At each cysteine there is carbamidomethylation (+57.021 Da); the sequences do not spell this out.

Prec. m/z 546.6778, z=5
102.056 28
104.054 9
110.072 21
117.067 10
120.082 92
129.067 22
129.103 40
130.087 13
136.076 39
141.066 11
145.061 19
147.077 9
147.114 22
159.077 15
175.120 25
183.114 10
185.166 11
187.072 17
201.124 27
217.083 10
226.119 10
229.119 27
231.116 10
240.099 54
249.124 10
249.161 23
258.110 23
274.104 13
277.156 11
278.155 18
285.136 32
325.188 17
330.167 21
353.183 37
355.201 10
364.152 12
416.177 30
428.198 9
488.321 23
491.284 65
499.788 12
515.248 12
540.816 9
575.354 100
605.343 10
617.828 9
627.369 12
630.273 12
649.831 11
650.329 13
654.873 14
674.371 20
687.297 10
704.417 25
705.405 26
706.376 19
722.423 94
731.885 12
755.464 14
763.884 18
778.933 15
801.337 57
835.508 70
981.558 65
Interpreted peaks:
* 102.06 = Imm-E
* 104.05 = Imm-M
* 110.07 = Imm-H
* 120.08 = Imm-F
* 129.10 = y1-H2O
* 130.09 = y1-NH3
* 147.11 = y1
* 249.12 = b4-H2O++
* 274.10 = SGE internal
* 278.16 = y2
* 285.14 = b2
* 330.17 = TDL internal
* 355.20 = PEK internal
* 364.15 = FTD internal
* 416.18 = b3
* 491.28 = y8++
* 515.25 = b4
* 540.82 = y9++
* 605.34 = PEKHI internal
* 627.37 = y5
* 630.27 = b5
* 654.87 = y11++
* 687.30 = b6
* 704.42 = PEKHIV internal
* 705.41 = y12++
* 755.46 = y6
* 778.93 = y13++
* 801.34 = b7
* 981.56 = y8
Interpretation: FHMVDGNVSGEFTDLVPEKHIVMK (prob. 0.99)
Modified residues: none
Precursor mass error: +6.3 ppm
Matched intensity: 46%
Backbone bonds with an ion: 15 of 23
Protein match: Activator of 90 kDa heat shock protein ATPase homolog 1 (AHSA1, O95433)
Protein positions: 250-273
Observed mass: 2728.353 Da

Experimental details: Source organism: Homo sapiens. Experimental condition: material: cell line; strain: OVCA433. The enzyme used for digestion was trypsin. The peptide ions were fragmented by HCD.